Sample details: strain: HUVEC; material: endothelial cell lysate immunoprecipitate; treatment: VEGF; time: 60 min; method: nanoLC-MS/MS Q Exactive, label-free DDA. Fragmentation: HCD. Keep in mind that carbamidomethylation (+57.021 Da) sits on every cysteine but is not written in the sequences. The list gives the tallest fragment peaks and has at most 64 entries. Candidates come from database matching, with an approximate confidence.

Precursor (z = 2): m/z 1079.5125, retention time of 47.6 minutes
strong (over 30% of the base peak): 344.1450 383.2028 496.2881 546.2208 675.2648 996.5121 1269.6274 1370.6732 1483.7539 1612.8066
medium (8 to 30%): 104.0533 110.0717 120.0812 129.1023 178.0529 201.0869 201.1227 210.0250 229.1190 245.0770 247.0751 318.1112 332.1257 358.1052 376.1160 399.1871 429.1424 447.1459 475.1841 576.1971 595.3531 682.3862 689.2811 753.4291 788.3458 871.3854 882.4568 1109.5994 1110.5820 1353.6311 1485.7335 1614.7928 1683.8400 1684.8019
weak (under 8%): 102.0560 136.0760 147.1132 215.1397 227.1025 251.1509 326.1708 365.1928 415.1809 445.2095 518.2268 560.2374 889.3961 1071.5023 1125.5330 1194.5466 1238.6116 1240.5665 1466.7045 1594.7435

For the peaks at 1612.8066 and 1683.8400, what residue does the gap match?
Gap: 71.0334 | Match: alanine (A) | Residue mass: 71.0371

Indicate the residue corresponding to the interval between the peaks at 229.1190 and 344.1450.
Observed difference: 115.0260. Matching residue: aspartate (D). Residue mass: 115.0269.

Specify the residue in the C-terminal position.
That is leucine or isoleucine (L/I).

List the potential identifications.
- VEDMAELTCLNEASVLHNL, 0.99

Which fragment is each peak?
383.2028 is y(3) | 496.2881 is y(4) | 595.3531 is y(5) | 682.3862 is y(6) | 753.4291 is y(7) | 882.4568 is y(8) | 996.5121 is y(9) | 1109.5994 is y(10) | 1269.6274 is y(11) | 1370.6732 is y(12) | 1483.7539 is y(13) | 1612.8066 is y(14) | 1683.8400 is y(15) | 229.1190 is b(2) | 344.1450 is b(3) | 475.1841 is b(4) | 546.2208 is b(5) | 675.2648 is b(6) | 788.3458 is b(7) | 889.3961 is b(8) | 365.1928 is y(3)-H2O | 1353.6311 is y(12)-NH3 | 871.3854 is b(8)-H2O | 201.1227 is a(2) | 518.2268 is a(5) | 201.0869 is internal-AE | 215.1397 is internal-LT | 245.0770 is internal-ED | 247.0751 is internal-DM | 251.1509 is internal-LH | 318.1112 is internal-DMA | 332.1257 is internal-MAE | 358.1052 is internal-EDM-H2O | 376.1160 is internal-EDM | 445.2095 is internal-MAEL | 102.0560 is imm E | 104.0533 is imm M | 110.0717 is imm H

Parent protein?
Myosin-10 (MYH10, P35580), residues 87 to 105 (not unique: other genes encoding it, 2).

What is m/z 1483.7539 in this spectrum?
m/z 1483.7539 is y(13): the last 13 residues (LTCLNEASVLHNL), charge 1+.

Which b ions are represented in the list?
b2, b3, b4, b5, b6, b7 and b8.

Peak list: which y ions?
y3, y4, y5, y6, y7, y8, y9, y10, y11, y12, y13, y14 and y15.